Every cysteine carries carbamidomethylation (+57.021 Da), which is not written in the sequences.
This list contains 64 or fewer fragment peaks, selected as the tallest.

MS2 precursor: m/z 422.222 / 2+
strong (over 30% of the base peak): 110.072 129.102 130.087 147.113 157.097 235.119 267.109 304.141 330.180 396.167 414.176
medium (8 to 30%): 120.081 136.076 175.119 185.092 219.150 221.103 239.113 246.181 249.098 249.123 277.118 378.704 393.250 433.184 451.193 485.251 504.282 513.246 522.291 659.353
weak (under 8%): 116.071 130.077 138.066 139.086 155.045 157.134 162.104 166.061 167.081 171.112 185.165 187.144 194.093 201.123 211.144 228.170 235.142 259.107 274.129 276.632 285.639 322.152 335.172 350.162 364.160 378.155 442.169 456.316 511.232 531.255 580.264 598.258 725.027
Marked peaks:
* 147.113 = y1
* 246.181 = y2
* 393.250 = y3
* 522.291 = y4
* 659.353 = y5
* 330.180 = y5(2+)
* 378.704 = y6(2+)
* 185.092 = b2
* 322.152 = b3
* 451.193 = b4
* 598.258 = b5
* 129.102 = y1-18
* 130.087 = y1-17
* 228.170 = y2-18
* 504.282 = y4-18
* 167.081 = b2-18
* 304.141 = b3-18
* 433.184 = b4-18
* 157.097 = a2
* 235.119 = int. PH
* 239.113 = int. HE-28
* 249.098 = int. HE-18
* 249.123 = int. EF-28
* 259.107 = int. EF-18
* 267.109 = int. HE
* 277.118 = int. EF
* 364.160 = int. PHE
* 396.167 = int. HEF-18
* 414.176 = int. HEF
* 511.232 = int. PHEF
* 513.246 = int. HEFV
* 110.072 = H immonium
* 120.081 = F immonium
Interpretation: SPHEFVK (prob. 99%)
Explained intensity: 87% | Bond coverage: 6 of 6

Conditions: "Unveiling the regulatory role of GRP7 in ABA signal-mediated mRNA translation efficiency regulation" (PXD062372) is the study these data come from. The origin of the sample is Arabidopsis thaliana. Recorded for this sample: material: seedlings, 3 days old; strain: Col-0; genotype: pACTIN2::FLAG-eL18y transgenic; extract: anti-FLAG immunoprecipitate; method: in-gel digest, nanoLC-MS/MS Q Exactive. Peptides were generated by digestion with trypsin. Fragmentation technique: HCD.